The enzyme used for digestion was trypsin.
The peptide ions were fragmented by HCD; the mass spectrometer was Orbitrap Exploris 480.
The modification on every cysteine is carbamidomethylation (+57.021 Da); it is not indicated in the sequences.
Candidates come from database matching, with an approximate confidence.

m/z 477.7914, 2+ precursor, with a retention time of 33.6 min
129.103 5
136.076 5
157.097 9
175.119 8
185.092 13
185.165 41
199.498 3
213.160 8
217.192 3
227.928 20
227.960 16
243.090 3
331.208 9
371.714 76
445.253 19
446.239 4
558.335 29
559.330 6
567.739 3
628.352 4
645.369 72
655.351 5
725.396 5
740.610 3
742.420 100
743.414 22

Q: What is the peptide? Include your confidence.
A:
* LVPSINGVR	99%

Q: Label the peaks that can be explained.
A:
int GV-CO 129.103
int GV 157.097
y1 175.119
int PS 185.092
a2 185.165
b2 213.160
y3 331.208
y7(2+) 371.714
y4 445.253
y5 558.335
y6 645.369
y7-NH3 725.396
y7 742.420